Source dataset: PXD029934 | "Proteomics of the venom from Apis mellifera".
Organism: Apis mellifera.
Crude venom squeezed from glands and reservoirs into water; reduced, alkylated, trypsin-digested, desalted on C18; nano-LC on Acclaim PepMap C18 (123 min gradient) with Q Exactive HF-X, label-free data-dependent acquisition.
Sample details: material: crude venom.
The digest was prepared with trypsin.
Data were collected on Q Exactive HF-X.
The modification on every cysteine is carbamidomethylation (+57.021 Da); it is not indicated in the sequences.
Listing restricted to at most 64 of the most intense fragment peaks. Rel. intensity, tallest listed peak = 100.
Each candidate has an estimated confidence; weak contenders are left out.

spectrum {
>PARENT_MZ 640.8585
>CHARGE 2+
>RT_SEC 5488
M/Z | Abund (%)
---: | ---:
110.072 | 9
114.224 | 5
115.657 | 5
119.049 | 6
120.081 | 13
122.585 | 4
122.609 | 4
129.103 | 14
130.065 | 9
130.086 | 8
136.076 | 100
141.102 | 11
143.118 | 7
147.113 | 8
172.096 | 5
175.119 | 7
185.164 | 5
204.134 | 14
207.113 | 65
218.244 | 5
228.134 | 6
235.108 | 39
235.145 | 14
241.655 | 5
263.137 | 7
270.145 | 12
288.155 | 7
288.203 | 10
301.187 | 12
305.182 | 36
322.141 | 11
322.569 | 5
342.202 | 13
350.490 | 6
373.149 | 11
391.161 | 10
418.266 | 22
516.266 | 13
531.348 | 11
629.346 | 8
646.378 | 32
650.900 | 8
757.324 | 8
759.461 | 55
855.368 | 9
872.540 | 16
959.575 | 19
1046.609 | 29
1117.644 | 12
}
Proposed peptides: none found